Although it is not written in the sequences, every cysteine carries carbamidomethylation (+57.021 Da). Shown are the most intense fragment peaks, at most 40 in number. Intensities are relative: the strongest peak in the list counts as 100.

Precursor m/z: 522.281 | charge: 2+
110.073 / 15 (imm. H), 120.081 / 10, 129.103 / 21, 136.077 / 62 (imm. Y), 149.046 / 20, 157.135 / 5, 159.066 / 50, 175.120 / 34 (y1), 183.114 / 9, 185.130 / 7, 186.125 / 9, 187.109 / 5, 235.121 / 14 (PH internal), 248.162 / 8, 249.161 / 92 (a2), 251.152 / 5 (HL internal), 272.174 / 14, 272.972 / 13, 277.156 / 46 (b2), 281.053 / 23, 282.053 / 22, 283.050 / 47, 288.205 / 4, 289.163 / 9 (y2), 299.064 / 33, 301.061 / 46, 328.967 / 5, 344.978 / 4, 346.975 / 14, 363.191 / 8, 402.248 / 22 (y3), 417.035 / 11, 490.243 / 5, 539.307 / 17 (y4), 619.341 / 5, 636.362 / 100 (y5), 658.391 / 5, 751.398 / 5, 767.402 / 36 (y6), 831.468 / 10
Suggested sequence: YLMPHLNR
Confidence: confident
Modified residues: none
Monoisotopic mass: 1042.5382 Da
From protein: Zinc finger imprinted 2 (ZIM2, Q9NZV7)
Taxon: Homo sapiens
Stretches of unproven order: Y1-L2

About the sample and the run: Sample: Homo sapiens. For these spectra the fragmentation method was HCD.